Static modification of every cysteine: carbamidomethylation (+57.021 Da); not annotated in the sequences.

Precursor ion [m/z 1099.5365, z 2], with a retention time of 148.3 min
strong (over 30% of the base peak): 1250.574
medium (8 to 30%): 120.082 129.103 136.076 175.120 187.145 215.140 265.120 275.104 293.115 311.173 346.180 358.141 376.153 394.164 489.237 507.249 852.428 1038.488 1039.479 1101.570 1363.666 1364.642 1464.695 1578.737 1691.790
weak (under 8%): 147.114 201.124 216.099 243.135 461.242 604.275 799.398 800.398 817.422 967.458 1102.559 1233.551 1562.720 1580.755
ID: EYTILNTIPDADSFLNTDR
Match confidence: almost certain
Calculated monoisotopic mass: 2197.0539 Da | Precursor mass error: +2.1 ppm | Explained intensity: 73% | Cleavages seen: 12 of 18 | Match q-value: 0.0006 | Measured neutral mass: 2197.058 Da | Stretches of unproven order: E1-Y2, P9-D10, S13-F14, L15-D18
Labelled peaks:
120.082 → F immonium
136.076 → Y immonium
175.120 → y1
187.145 → int. TI-CO
215.140 → int. TI
216.099 → int. NT
265.120 → a2
275.104 → b2-H2O
293.115 → b2
376.153 → b3-H2O
394.164 → b3
489.237 → b4-H2O
507.249 → b4
817.422 → b7-H2O
852.428 → y7
967.458 → y8
1038.488 → y9
1233.551 → y11-NH3
1250.574 → y11
1363.666 → y12
1464.695 → y13
1578.737 → y14
1580.755 → b14

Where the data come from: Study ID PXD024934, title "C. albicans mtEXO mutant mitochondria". The sample analysed here came from Candida albicans. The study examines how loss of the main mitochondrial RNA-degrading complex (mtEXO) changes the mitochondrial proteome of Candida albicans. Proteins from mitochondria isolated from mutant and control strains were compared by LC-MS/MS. For digestion, trypsin was used. Acquired on LTQ Orbitrap Elite with HCD.